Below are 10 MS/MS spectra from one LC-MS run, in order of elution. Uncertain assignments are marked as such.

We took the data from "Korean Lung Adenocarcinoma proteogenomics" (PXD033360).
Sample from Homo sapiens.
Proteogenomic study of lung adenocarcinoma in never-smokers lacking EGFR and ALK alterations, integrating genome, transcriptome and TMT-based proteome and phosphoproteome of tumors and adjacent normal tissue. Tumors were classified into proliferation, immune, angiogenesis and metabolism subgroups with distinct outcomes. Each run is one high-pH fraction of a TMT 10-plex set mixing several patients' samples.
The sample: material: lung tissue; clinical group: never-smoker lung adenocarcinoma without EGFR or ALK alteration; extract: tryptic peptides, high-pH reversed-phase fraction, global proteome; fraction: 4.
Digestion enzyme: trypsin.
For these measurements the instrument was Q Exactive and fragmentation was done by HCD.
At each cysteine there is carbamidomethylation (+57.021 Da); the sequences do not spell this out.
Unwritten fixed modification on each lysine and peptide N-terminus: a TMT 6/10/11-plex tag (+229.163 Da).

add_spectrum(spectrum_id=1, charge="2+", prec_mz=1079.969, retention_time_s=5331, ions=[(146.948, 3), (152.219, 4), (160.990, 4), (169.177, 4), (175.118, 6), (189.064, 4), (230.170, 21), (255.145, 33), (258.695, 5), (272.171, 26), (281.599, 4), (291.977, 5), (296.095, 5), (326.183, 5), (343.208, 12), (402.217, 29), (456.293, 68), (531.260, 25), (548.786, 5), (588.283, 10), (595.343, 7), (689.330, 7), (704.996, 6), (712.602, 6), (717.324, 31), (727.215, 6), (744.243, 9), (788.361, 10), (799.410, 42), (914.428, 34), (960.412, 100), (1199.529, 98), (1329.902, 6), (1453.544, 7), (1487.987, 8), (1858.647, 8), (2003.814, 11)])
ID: GDEGEAGDP[+15.9949]GDDNNDIAPR - 70%; else other - 30%
Precursor neutral mass: 2157.923 Da
Fragment assignments: y1 = 175.118; whole tag = 230.170; y2-NH3 = 255.145; y2 = 272.171; y3-NH3 = 326.183; y3 = 343.208; b2 = 402.217; y4 = 456.293; b3 = 531.260; b4 = 588.283; a5 = 689.330; b5 = 717.324; b6 = 788.361; y7 = 799.410; y8 = 914.428; b8 = 960.412; y11 = 1199.529

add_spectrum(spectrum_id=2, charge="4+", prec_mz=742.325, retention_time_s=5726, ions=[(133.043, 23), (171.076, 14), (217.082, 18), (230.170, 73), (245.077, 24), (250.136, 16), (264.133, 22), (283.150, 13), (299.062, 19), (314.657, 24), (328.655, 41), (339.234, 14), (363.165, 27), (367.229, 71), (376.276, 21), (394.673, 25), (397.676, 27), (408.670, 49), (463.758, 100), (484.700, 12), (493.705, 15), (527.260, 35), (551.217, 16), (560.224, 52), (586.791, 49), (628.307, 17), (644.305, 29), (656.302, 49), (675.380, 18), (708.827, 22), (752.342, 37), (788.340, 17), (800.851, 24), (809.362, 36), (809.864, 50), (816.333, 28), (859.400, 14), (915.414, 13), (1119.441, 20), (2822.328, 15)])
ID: HCECSTDEVNSEDMDAYCRK via the M+2 peak - 95%
Bond coverage: 12 of 19; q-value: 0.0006; Protein's organism: Homo sapiens; Precursor neutral mass: 2965.271 Da (M+2 peak)
Fragment assignments: immonium C(cam) = 133.043; internal TD = 217.082; whole tag = 230.170; internal DE = 245.077; b2++ = 264.133; b3++ = 328.655; a1 = 339.234; b1 = 367.229; y1 = 376.276; b4++ = 408.670; y5++ = 463.758; b6-H2O++ = 493.705; b2 = 527.260; b7-H2O++ = 551.217; b7++ = 560.224; y7++ = 586.791; a3 = 628.307; y8++ = 644.305; b3 = 656.302; y3-NH3 = 675.380; y9++ = 708.827; y10++ = 752.342; a4 = 788.340; y11-NH3++ = 800.851; y11++ = 809.362; y11++ isotope = 809.864; b4 = 816.333; b7 = 1119.441

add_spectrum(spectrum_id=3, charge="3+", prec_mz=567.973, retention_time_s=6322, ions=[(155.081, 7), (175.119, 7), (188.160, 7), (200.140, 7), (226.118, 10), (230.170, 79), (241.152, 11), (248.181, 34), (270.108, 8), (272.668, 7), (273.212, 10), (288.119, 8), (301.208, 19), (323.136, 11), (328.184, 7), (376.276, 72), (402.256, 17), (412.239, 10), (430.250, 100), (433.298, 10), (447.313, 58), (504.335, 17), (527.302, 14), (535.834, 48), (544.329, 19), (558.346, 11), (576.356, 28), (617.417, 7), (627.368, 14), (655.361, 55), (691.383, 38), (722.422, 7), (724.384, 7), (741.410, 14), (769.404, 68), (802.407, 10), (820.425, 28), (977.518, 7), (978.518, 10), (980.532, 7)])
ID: AEPQNIEDEAK - 99%
Bond coverage: 10 of 10; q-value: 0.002; Protein's organism: Homo sapiens; Precursor neutral mass: 1700.897 Da; Specificity: one end was not made by the enzyme
Fragment assignments: internal PQ = 226.118; whole tag = 230.170; a1 = 273.212; b1 = 301.208; y1 = 376.276; a2 = 402.256; b2-H2O = 412.239; b2 = 430.250; y2 = 447.313; b3 = 527.302; y3-H2O = 558.346; y3 = 576.356; a4 = 627.368; b4 = 655.361; y4 = 691.383; a5 = 741.410; b5 = 769.404; y5-H2O = 802.407; y5 = 820.425

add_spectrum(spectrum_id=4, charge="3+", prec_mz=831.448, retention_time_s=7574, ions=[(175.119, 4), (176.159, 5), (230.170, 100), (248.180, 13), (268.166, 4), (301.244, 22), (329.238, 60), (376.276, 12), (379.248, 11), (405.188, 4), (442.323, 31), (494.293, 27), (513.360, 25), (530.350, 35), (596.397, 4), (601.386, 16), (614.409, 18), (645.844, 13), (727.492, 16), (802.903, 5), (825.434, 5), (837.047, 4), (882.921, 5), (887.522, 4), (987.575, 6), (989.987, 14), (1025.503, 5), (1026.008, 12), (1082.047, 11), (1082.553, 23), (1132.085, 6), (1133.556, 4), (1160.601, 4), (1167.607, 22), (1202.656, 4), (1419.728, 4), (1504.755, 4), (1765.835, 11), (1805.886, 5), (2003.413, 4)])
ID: VLATLCGQESTDTERAPGK via the M+1 peak - 99%
Bond coverage: 13 of 18; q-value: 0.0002; Protein's organism: Homo sapiens; Precursor neutral mass: 2491.322 Da (M+1 peak)
Fragment assignments: whole tag = 230.170; a1 = 301.244; b1 = 329.238; y1 = 376.276; y5++ = 379.248; b2 = 442.323; y7++ = 494.293; b3 = 513.360; y3 = 530.350; b4-H2O = 596.397; y4 = 601.386; b4 = 614.409; y10++ = 645.844; b5 = 727.492; y13++ = 802.903; precursor-NH3+++ = 825.434; y14++ = 882.921; b6 = 887.522; y7 = 987.575; y16++ = 989.987; y17++ = 1025.503; y17++ isotope = 1026.008; y18++ = 1082.047; y18++ isotope = 1082.553; y11 = 1419.728; b12 = 1504.755

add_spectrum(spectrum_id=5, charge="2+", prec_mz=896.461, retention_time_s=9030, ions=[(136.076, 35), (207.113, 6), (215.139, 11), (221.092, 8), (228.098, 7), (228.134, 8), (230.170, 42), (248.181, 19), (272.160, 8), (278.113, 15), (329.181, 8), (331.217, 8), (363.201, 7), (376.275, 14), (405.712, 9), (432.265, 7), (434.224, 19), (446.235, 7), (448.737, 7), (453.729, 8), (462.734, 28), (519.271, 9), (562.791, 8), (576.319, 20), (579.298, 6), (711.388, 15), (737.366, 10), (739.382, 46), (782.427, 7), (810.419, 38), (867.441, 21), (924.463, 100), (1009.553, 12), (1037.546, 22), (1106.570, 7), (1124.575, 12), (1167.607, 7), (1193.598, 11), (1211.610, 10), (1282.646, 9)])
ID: TTSGYAGGLSSAYGGLT - 90%
Bond coverage: 11 of 16; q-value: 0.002; Protein's organism: Homo sapiens; Precursor neutral mass: 1790.907 Da; Specificity: one end was not made by the enzyme
Fragment assignments: immonium Y = 136.076; y2-H2O = 215.139; internal GY = 221.092; internal GGL = 228.134; whole tag = 230.170; y3-H2O = 272.160; internal YGG = 278.113; y4-H2O = 329.181; b1 = 331.217; b2 = 432.265; b4 = 576.319; a5 = 711.388; b5 = 739.382; a6 = 782.427; b6 = 810.419; b7 = 867.441; b8 = 924.463; a9 = 1009.553; b9 = 1037.546; b10-H2O = 1106.570; b10 = 1124.575; b11-H2O = 1193.598; b11 = 1211.610; b12 = 1282.646

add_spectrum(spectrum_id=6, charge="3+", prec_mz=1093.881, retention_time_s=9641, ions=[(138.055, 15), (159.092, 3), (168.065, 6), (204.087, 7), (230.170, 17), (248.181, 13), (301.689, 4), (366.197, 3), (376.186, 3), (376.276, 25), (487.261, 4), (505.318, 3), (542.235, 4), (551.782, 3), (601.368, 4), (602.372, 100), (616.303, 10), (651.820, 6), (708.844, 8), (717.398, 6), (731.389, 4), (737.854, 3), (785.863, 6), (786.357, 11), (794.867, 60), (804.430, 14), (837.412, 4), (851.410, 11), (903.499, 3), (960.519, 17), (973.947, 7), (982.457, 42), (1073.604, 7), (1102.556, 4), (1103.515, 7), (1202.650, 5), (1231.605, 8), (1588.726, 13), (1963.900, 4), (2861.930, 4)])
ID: SREEIEEEANGDIFDIEIGVSDPEK via the M+1 peak - 99%
Bond coverage: 18 of 24; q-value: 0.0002; Protein's organism: Homo sapiens; Precursor neutral mass: 3278.621 Da (M+1 peak)
Fragment assignments: whole tag = 230.170; y3++ = 301.689; b4++ = 366.197; internal DIF = 376.186; y1 = 376.276; b6++ = 487.261; y2 = 505.318; b7++ = 551.782; y3 = 602.372; b8++ = 616.303; b9++ = 651.820; b10++ = 708.844; y4 = 717.398; b4 = 731.389; b12-H2O++ = 785.863; b12-NH3++ = 786.357; b12++ = 794.867; y5 = 804.430; b13++ = 851.410; y6 = 903.499; y7 = 960.519; b15-NH3++ = 973.947; b15++ = 982.457; y8 = 1073.604; b7 = 1102.556; b17++ = 1103.515; y9 = 1202.650; b8 = 1231.605; b12 = 1588.726; b15 = 1963.900

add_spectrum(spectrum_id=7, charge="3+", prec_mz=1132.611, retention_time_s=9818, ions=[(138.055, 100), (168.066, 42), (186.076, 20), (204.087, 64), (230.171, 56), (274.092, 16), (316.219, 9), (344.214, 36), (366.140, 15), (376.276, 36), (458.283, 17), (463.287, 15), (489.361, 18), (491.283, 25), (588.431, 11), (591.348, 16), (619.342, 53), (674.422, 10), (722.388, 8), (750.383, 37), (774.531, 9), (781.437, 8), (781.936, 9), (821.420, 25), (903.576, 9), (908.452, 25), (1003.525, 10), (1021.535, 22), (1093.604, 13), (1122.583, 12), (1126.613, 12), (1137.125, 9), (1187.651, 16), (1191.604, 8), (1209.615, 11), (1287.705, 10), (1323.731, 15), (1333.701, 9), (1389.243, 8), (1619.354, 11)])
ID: NFQMASITSPSLVVECGGERVESVVIK via the M+1 peak - 99%
Bond coverage: 15 of 26; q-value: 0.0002; Protein's organism: Homo sapiens; Precursor neutral mass: 3394.811 Da (M+1 peak)
Fragment assignments: whole tag = 230.171; a1 = 316.219; b1 = 344.214; y1 = 376.276; a2 = 463.287; y2 = 489.361; b2 = 491.283; y3 = 588.431; a3 = 591.348; b3 = 619.342; a4 = 722.388; b4 = 750.383; y5 = 774.531; y12++ = 781.437; y12++ isotope = 781.936; b5 = 821.420; y6 = 903.576; b6 = 908.452; b7-H2O = 1003.525; b7 = 1021.535; y18++ = 1093.604; b8 = 1122.583; y19++ = 1137.125; y20++ = 1187.651; b9-H2O = 1191.604; b9 = 1209.615; y22++ = 1287.705

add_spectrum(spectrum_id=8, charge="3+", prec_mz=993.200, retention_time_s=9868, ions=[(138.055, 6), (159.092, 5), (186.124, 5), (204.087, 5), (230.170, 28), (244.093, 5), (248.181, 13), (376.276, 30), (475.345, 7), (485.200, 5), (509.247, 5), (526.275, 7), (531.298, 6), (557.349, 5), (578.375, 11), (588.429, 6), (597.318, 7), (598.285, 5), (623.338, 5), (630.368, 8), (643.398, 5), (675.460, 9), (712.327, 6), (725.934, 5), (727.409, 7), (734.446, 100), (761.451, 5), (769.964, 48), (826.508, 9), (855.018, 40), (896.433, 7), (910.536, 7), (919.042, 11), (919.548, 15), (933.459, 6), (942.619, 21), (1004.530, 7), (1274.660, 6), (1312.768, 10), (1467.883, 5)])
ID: NSLVAEEAELM[+15.9949]ITVQELNLEEK via the M+1 peak - 50%; else other - 50%
Precursor neutral mass: 2976.578 Da (M+1 peak)
Fragment assignments: whole tag = 230.170; y1 = 376.276; b4 = 643.398

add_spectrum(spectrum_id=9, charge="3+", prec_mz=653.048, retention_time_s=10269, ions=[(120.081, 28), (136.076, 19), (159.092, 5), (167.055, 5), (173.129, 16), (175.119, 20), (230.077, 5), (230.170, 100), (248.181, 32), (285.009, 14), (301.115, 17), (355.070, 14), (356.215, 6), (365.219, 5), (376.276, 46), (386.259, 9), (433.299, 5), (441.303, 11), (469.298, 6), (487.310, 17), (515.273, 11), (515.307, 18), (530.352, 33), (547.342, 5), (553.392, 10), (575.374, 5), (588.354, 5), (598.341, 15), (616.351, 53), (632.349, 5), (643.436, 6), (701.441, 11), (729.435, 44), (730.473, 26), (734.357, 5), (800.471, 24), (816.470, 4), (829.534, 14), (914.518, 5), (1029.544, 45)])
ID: GVETIANDVVSLAT[-18.0106]K - 90%
Bond coverage: 12 of 14; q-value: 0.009; Protein's organism: Homo sapiens; Precursor neutral mass: 1956.122 Da
Fragment assignments: internal ND = 230.077; whole tag = 230.170; internal AND = 301.115; y1 = 376.276; b2 = 386.259; y2-H2O = 441.303; a3 = 487.310; b3 = 515.307; y3 = 530.352; a4 = 588.354; b4-H2O = 598.341; b4 = 616.351; y4 = 643.436; a5 = 701.441; b5 = 729.435; y5 = 730.473; b6 = 800.471; y6 = 829.534; b7 = 914.518; b8 = 1029.544

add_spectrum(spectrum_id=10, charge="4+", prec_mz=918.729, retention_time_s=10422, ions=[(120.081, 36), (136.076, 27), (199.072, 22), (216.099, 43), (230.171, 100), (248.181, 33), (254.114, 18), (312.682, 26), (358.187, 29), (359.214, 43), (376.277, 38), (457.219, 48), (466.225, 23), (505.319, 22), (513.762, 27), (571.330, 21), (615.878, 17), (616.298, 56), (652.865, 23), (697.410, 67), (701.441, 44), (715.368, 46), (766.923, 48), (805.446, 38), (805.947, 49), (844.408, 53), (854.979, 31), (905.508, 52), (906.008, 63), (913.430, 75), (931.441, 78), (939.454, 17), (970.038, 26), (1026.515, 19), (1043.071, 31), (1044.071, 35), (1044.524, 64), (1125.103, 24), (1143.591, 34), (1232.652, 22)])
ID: EPCVESLVSQYFQTVTDYGKDLM[+15.9949]EK via the M+2 peak - 85%; else other - 15%
Bond coverage: 9 of 24; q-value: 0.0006; Protein's organism: Homo sapiens; Precursor neutral mass: 3670.887 Da (M+2 peak)
Fragment assignments: immonium F = 120.081; immonium Y = 136.076; whole tag = 230.171; b1 = 359.214; y1 = 376.277; y2 = 505.319; b3 = 616.298; y4-CH4SO = 701.441; b4 = 715.368; b5 = 844.408; b6-H2O = 913.430; b6 = 931.441; b7-H2O = 1026.515; b7 = 1044.524; b8 = 1143.591